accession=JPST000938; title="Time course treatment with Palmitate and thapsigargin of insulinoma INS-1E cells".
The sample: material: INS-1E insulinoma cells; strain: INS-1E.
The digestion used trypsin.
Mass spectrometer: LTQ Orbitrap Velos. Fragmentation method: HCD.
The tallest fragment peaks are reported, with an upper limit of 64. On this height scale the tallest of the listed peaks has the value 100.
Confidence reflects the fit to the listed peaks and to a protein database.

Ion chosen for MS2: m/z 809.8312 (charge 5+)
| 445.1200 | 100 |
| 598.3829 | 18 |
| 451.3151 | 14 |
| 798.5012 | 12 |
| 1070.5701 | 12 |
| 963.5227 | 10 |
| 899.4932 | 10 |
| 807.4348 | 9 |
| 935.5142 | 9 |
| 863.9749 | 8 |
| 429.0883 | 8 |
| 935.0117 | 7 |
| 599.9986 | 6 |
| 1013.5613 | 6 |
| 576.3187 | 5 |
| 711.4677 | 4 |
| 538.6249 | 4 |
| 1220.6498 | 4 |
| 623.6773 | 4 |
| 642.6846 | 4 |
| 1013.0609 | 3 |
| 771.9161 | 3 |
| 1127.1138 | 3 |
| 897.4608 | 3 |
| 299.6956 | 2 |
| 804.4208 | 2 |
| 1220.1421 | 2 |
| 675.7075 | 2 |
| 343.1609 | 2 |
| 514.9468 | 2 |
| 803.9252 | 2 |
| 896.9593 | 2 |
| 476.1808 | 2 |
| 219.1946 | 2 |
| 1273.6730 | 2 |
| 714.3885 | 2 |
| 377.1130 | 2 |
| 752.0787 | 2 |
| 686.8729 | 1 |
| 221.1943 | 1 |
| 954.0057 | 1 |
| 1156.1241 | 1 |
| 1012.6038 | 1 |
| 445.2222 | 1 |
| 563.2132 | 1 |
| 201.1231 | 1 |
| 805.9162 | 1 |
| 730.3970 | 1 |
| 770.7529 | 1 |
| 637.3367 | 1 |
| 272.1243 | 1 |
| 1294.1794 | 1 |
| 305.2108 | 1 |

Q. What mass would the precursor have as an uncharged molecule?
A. (m/z − 1.00728) × 5 = 4044.120 Da.

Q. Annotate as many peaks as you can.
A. internal-SL (201.1231); internal-AEA (272.1243); y2^2 (299.6956); cleaved tag (305.2108); internal-AGVD (343.1609); internal-GGM(+15.99)D (377.1130); y1 (451.3151); y2 (598.3829); y9^2 (637.3367); y10^2 (686.8729); y3 (711.4677); b8^2 (771.9161); y4 (798.5012); y12^2 (803.9252); y12^2 iso1 (804.4208); b9^2 (807.4348); b10^2 (863.9749); y14^2 (896.9593); y14^2 iso1 (897.4608); b11^2 (899.4932); b12^2 (935.0117); b12^2 iso1 (935.5142); b13^2 (963.5227); y6 (1012.6038); b14^2 (1013.0609); b14^2 iso1 (1013.5613); b15^2 (1070.5701); b16^2 (1127.1138); b18^2 (1220.1421); b18^2 iso1 (1220.6498); y9 (1273.6730)

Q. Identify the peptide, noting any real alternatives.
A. (+304.21)-M(+15.99)VK(+304.21)EETAEALAAGVDIGEFSVGGM(+15.99)DVSLFK(+304.21) 99%